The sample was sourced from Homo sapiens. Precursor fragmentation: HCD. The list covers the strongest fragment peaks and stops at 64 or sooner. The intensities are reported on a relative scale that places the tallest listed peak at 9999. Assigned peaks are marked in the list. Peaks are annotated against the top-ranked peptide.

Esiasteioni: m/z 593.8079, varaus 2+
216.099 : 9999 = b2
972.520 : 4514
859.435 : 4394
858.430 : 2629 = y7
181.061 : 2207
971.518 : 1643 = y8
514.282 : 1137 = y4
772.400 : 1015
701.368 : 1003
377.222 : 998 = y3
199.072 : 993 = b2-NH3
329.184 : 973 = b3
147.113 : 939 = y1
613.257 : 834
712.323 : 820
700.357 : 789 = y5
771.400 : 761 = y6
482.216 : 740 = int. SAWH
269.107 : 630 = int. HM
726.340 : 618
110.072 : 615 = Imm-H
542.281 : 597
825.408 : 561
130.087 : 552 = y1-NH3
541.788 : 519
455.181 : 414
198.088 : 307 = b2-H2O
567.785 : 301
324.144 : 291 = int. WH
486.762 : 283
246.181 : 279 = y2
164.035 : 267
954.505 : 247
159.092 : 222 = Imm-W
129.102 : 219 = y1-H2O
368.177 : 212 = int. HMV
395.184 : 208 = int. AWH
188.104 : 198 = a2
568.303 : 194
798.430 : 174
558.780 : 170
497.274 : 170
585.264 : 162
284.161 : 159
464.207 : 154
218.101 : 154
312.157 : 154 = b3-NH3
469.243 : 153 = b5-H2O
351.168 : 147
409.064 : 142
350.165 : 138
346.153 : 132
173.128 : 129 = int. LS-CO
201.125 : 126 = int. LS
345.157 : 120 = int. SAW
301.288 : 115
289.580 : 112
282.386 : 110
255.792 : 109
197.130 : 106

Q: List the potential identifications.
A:
- SQLSAWHMVK (prob. 99%)